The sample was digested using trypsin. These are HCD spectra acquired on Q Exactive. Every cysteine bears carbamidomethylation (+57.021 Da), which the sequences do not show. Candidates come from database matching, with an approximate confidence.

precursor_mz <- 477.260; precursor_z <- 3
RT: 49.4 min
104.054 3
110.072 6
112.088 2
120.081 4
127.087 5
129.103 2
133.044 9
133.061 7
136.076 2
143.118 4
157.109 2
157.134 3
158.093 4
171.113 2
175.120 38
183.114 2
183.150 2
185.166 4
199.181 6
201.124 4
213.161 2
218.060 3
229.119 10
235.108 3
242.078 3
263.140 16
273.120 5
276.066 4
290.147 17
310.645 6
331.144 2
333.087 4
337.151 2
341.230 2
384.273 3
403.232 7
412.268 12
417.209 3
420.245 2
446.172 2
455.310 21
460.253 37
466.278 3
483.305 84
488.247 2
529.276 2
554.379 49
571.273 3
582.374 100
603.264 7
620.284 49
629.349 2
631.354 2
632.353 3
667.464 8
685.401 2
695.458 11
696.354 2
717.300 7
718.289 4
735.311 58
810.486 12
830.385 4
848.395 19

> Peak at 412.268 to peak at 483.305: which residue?
The two peaks differ by 71.037; this matches alanine (A), residue mass 71.037.

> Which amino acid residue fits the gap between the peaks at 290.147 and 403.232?
Peak-to-peak difference 113.085; matches leucine or isoleucine (L/I), residue mass 113.084.

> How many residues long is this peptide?
Peptide length = 13 residues.

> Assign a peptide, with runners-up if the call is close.
RIAAAVLDCGIDR (confidence 0.99)

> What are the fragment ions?
imm. R-NH3: 112.09
b2-NH3++: 127.09
imm. C(cam): 133.04
int. AV-CO: 143.12
y1-H2O: 157.11
y1-NH3: 158.09
int. AV: 171.11
y1: 175.12
int. VL-CO: 185.17
int. LD-CO: 201.12
int. VL: 213.16
int. CG: 218.06
int. LD: 229.12
y2-NH3: 273.12
int. DC: 276.07
y2: 290.15
y5++: 310.65
int. CGI: 331.14
int. DCG: 333.09
b3: 341.23
a4: 384.27
y3: 403.23
b4: 412.27
int. LDCG: 446.17
a5: 455.31
y4: 460.25
b5-NH3: 466.28
b5: 483.31
a6: 554.38
b6: 582.37
y5: 620.28
a7: 667.46
b7: 695.46
y6-H2O: 717.30
y6-NH3: 718.29
y6: 735.31
b8: 810.49
y7-H2O: 830.39
y7: 848.40

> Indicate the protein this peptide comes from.
Large ribosomal subunit protein eL19 (rpl19e, A0A2L1CC59), residues 8 to 20.